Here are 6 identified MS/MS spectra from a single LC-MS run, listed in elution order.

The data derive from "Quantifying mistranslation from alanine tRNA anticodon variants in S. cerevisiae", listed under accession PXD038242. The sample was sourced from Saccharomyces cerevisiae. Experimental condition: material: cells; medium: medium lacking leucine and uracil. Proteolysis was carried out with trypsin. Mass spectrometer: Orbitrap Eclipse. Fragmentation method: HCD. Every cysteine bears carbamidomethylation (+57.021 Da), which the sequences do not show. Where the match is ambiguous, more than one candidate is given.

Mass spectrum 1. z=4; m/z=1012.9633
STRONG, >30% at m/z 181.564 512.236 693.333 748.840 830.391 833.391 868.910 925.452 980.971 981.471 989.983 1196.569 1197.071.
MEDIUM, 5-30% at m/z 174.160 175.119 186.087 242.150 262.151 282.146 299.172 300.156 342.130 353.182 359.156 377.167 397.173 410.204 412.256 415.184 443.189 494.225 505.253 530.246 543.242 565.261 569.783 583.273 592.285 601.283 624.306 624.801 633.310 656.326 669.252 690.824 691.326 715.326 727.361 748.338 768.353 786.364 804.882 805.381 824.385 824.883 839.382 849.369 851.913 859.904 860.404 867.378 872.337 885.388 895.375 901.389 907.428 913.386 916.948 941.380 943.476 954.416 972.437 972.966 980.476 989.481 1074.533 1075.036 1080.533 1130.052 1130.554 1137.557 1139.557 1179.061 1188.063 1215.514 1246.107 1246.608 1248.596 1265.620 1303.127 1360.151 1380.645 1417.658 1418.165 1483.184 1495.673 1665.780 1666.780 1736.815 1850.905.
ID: ETEK(+42.01)ANADANEDNNVDEK(+42.01)QLAGIDDQGHLHTSGWSR (confidence 0.90)
Mods: acetylation on K4 and acetylation on K18; Formula: C166H254N52O67; Calculated monoisotopic mass: 4047.8067 Da; Mass error: +4.3 ppm; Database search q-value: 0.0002; Taxon: Saccharomyces cerevisiae
Annotation: 175.119 (y(1)); 186.087 (internal AN); 242.150 (internal K(+42.01)A); 262.151 (y(2)); 282.146 (internal EK(+42.01)-H2O); 299.172 (internal K(+42.01)Q); 300.156 (internal EK(+42.01)); 342.130 (b(3)-H2O); 397.173 (internal DEK(+42.01)-H2O); 412.256 (internal K(+42.01)QL); 415.184 (internal DEK(+42.01)); 443.189 (internal DNNV); 505.253 (y(4)); 512.236 (b(4)-H2O); 530.246 (b(4)); 543.242 (internal DEK(+42.01)Q); 583.273 (b(5)-H2O); 592.285 (y(5)); 601.283 (b(5)); 624.306 (y(11)-H2O²⁺); 624.801 (y(11)-NH3²⁺); 633.310 (y(11)²⁺); 690.824 (y(12)²⁺); 691.326 (y(12)²⁺ M+1); 693.333 (y(6)); 715.326 (b(6)); 748.338 (y(13)²⁺); 748.840 (y(13)²⁺ M+1); 768.353 (b(7)-H2O); 786.364 (b(7)); 804.882 (y(14)²⁺); 805.381 (y(14)²⁺ M+1); 824.385 (y(15)-H2O²⁺); 824.883 (y(15)-NH3²⁺); 830.391 (y(7)); 833.391 (y(15)²⁺); 859.904 (y(16)-H2O²⁺); 860.404 (y(16)-NH3²⁺); 868.910 (y(16)²⁺); 901.389 (b(8)); 925.452 (y(17)²⁺); 943.476 (y(8)); 954.416 (b(9)-H2O); 972.437 (b(9)); 980.476 (y(18)-H2O²⁺); 980.971 (y(18)-NH3²⁺); 981.471 (y(18)-NH3²⁺ M+1); 989.481 (y(18)²⁺); 989.983 (y(18)²⁺ M+1); 1074.533 (y(19)²⁺); 1075.036 (y(19)²⁺ M+1); 1080.533 (y(9)); 1130.052 (y(20)-H2O²⁺); 1130.554 (y(20)-H2O²⁺ M+1); 1137.557 (y(10)); 1188.063 (y(21)-NH3²⁺); 1196.569 (y(21)²⁺); 1197.071 (y(21)²⁺ M+1); 1215.514 (b(11)); 1246.107 (y(22)²⁺); 1246.608 (y(22)²⁺ M+1); 1248.596 (y(11)-NH3); 1265.620 (y(11)); 1303.127 (y(23)²⁺); 1360.151 (y(24)²⁺); 1380.645 (y(12)); 1417.658 (y(25)²⁺); 1418.165 (y(25)²⁺ M+1); 1495.673 (y(13)); 1665.780 (y(15)); 1666.780 (y(15) M+1); 1736.815 (y(16))

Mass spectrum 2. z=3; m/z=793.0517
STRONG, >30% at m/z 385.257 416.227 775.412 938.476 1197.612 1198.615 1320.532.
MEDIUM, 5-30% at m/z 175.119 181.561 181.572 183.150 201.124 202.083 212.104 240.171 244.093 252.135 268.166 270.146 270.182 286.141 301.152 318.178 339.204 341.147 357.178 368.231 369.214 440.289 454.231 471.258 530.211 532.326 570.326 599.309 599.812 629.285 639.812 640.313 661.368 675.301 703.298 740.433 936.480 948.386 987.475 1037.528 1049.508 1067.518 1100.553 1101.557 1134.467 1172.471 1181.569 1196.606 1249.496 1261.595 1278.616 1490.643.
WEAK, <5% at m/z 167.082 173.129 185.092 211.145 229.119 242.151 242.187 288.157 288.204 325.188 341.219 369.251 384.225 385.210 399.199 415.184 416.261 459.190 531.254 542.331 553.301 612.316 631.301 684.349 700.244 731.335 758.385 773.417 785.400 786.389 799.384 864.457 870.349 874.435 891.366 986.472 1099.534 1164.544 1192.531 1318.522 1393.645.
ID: SNVK(+42.01)VK(+42.01)DEDPNEYNEFPLR (confidence 0.90)
Mods: acetylation on K4 and acetylation on K6; Formula: C104H157N27O37; Calculated monoisotopic mass: 2376.1234 Da; Mass error: +4.2 ppm; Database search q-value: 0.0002; Taxon: Saccharomyces cerevisiae
Annotation: 175.119 (y(1)); 202.083 (b(2)); 288.204 (y(2)); 301.152 (b(3)); 341.147 (internal PNE); 368.231 (y(3)-NH3); 369.251 (internal VK(+42.01)V); 384.225 (internal NVK(+42.01)); 385.210 (internal VK(+42.01)D); 385.257 (y(3)); 415.184 (internal K(+42.01)DE); 440.289 (internal K(+42.01)VK(+42.01)); 454.231 (b(4)-NH3); 471.258 (b(4)); 530.211 (internal K(+42.01)DED); 532.326 (y(4)); 542.331 (a(5)); 553.301 (b(5)-NH3); 570.326 (b(5)); 631.301 (y(10)-NH3²⁺); 639.812 (y(10)²⁺); 640.313 (y(10)²⁺ M+1); 661.368 (y(5)); 740.433 (b(6)); 758.385 (y(6)-NH3); 775.412 (y(6)); 938.476 (y(7)); 1049.508 (y(8)-H2O); 1067.518 (y(8)); 1099.534 (b(9)); 1164.544 (y(9)-NH3); 1181.569 (y(9)); 1261.595 (y(10)-NH3); 1278.616 (y(10)); 1393.645 (y(11))

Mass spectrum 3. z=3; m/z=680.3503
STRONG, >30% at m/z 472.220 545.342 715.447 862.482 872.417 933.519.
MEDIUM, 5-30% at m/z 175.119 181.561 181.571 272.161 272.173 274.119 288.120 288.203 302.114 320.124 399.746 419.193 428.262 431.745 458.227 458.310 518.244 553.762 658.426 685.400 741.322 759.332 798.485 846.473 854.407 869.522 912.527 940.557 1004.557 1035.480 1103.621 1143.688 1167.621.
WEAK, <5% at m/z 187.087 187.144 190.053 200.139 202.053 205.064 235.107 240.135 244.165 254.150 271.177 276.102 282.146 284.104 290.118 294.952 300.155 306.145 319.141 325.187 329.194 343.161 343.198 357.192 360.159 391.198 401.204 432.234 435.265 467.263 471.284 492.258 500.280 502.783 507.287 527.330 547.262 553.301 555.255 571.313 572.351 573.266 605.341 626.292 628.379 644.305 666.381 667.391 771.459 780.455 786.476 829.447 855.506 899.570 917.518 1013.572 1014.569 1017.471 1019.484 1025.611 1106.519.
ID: DWK(+42.01)TADLYAAM(+15.99)GLSK(+42.01)LR (confidence 0.90)
Mods: acetylation on K3, oxidation on M11 and acetylation on K15; Formula: C91H143N23O28S; Calculated monoisotopic mass: 2038.0194 Da; Mass error: +4.8 ppm; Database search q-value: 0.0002; Taxon: Saccharomyces cerevisiae
Annotation: 175.119 (y(1)); 205.064 (internal M(+15.99)G); 235.107 (internal YA); 244.165 (internal K(+42.01)T-CO); 254.150 (internal K(+42.01)T-H2O); 271.177 (y(2)-NH3); 272.161 (internal K(+42.01)T); 274.119 (a(2)); 276.102 (internal AM(+15.99)G); 284.104 (b(2)-H2O); 288.120 (internal TAD); 288.203 (y(2)); 290.118 (internal AAM(+15.99)); 300.155 (internal ADL); 302.114 (b(2)); 306.145 (internal YAA); 325.187 (internal K(+42.01)TA-H2O); 343.198 (internal K(+42.01)TA); 357.192 (internal WK(+42.01)); 399.746 (y(7)-CH4SO²⁺); 401.204 (internal TADL); 431.745 (y(7)²⁺); 435.265 (y(8)-CH4SO²⁺); 458.227 (internal K(+42.01)TAD); 458.310 (y(3)); 467.263 (y(8)²⁺); 472.220 (b(3)); 502.783 (y(9)²⁺); 518.244 (b(8)²⁺); 527.330 (y(4)-H2O); 545.342 (y(4)); 553.762 (b(9)²⁺); 555.255 (b(4)-H2O); 573.266 (b(4)); 626.292 (b(5)-H2O); 644.305 (b(5)); 658.426 (y(5)); 715.447 (y(6)); 741.322 (b(6)-H2O); 759.332 (b(6)); 798.485 (y(7)-CH4SO); 854.407 (b(7)-H2O); 862.482 (y(7)); 869.522 (y(8)-CH4SO); 872.417 (b(7)); 933.519 (y(8)); 940.557 (y(9)-CH4SO); 1004.557 (y(9)); 1017.471 (b(8)-H2O); 1035.480 (b(8)); 1103.621 (y(10)-CH4SO); 1106.519 (b(9)); 1167.621 (y(10))

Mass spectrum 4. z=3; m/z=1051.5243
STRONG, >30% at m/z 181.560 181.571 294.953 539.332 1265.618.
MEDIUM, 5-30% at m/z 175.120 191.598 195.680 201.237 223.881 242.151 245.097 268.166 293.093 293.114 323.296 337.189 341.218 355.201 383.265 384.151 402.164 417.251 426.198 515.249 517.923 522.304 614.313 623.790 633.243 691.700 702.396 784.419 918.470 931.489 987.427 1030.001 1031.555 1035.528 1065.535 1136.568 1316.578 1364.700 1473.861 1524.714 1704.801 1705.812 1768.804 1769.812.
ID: SGDAALVK(+42.01)FVPSK(+42.01)PM(+15.99)CVEAFSEYPPLGR (confidence 0.90)
Mods: acetylation on K8, acetylation on K13 and oxidation on M15; Formula: C142H218N34O43S2; Calculated monoisotopic mass: 3151.5358 Da; Mass error: +4.8 ppm; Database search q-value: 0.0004; Taxon: Saccharomyces cerevisiae
Annotation: 175.120 (y(1)); 268.166 (internal PLG); 337.189 (internal PSK(+42.01)-H2O); 355.201 (internal PSK(+42.01)); 383.265 (internal LVK(+42.01)); 384.151 (b(5)-H2O); 402.164 (b(5)); 417.251 (internal VK(+42.01)F); 515.249 (b(6)); 522.304 (y(5)-NH3); 539.332 (y(5)); 614.313 (b(7)); 633.243 (internal PM(+15.99)CVE); 702.396 (y(6)); 784.419 (b(8)); 918.470 (y(8)); 931.489 (b(9)); 1065.535 (y(9)); 1136.568 (y(10)); 1265.618 (y(11)); 1364.700 (y(12)); 1524.714 (y(13)); 1704.801 (y(15)-CH4SO); 1705.812 (y(15)-CH4SO M+1); 1768.804 (y(15)); 1769.812 (y(15) M+1)

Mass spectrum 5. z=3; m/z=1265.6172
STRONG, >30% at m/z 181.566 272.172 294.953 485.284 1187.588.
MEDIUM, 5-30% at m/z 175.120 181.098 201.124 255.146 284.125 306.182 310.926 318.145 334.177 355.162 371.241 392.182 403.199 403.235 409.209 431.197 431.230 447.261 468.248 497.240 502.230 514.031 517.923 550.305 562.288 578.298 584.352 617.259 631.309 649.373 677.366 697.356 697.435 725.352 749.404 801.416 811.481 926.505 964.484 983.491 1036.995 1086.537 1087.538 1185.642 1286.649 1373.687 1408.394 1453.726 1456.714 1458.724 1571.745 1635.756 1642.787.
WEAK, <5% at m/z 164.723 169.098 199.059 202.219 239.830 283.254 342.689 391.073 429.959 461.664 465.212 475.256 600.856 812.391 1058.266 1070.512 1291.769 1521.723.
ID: DIYK(+42.01)YSK(+42.01)PGYIFVPADFADM(+15.99)SVTCDNLVNVPR (confidence 0.90)
Mods: acetylation on K4, acetylation on K7 and oxidation on M20; Formula: C172H256N40O53S2; Calculated monoisotopic mass: 3793.8008 Da; Mass error: +7.6 ppm; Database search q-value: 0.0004; Taxon: Saccharomyces cerevisiae
Annotation: 175.120 (y(1)); 201.124 (a(2)); 255.146 (y(2)-NH3); 272.172 (y(2)); 284.125 (internal PAD); 318.145 (internal PGY); 334.177 (internal GYI); 371.241 (y(3)); 392.182 (b(3)); 431.197 (internal PADF); 431.230 (internal PGYI); 447.261 (internal IYK(+42.01)); 485.284 (y(4)); 497.240 (internal YK(+42.01)Y); 502.230 (internal PADFA); 562.288 (b(4)); 578.298 (internal PGYIF); 584.352 (y(5)); 617.259 (internal PADFAD); 677.366 (internal PGYIFV); 697.356 (a(5)); 697.435 (y(6)); 725.352 (b(5)); 811.481 (y(7)); 812.391 (b(6)); 926.505 (y(8)); 964.484 (b(7)-H2O); 1086.537 (y(9)); 1087.538 (y(9) M+1); 1187.588 (y(10)); 1286.649 (y(11)); 1373.687 (y(12)); 1571.745 (y(14)-CH4SO); 1635.756 (y(14)); 1642.787 (y(15)-CH4SO)

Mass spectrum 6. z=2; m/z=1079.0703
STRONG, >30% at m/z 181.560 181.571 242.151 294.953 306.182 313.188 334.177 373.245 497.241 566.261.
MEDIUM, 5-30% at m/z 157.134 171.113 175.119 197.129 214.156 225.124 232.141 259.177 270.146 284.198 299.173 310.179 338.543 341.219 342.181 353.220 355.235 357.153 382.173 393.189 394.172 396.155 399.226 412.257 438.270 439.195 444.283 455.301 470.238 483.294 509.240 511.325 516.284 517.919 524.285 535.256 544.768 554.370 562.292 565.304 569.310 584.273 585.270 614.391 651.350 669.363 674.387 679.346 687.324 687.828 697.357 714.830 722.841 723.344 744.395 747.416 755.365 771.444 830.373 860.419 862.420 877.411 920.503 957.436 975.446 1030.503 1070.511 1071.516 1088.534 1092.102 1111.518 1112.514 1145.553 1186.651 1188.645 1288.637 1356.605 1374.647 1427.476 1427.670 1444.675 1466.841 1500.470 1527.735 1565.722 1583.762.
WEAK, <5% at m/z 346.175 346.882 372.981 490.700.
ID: K(+42.01)YYSIYDLGNNAVGLAK(+42.01)AI (confidence 0.90)
Mods: acetylation on K1 and acetylation on K17; Formula: C100H153N23O30; Calculated monoisotopic mass: 2156.1154 Da; Mass error: +4.9 ppm; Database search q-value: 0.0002; Taxon: Saccharomyces cerevisiae
Annotation: 242.151 (internal GLA); 306.182 (a(2)); 313.188 (internal AK(+42.01)A); 334.177 (b(2)); 341.219 (internal AVGL); 342.181 (internal NAVG); 355.235 (y(3)-H2O); 357.153 (internal GNNA); 373.245 (y(3)); 412.257 (internal GLAK(+42.01)); 444.283 (y(4)); 497.241 (b(3)); 566.261 (b(4)-H2O); 584.273 (b(4)); 614.391 (y(6)); 669.363 (a(5)); 679.346 (b(5)-H2O); 687.324 (b(11)²⁺); 687.828 (b(11)²⁺ M+1); 697.357 (b(5)); 722.841 (b(12)²⁺); 723.344 (b(12)²⁺ M+1); 860.419 (b(6)); 957.436 (b(7)-H2O); 975.446 (b(7)); 1071.516 (b(8)-NH3); 1088.534 (b(8)); 1145.553 (b(9)); 1356.605 (b(11)-NH3); 1444.675 (b(12))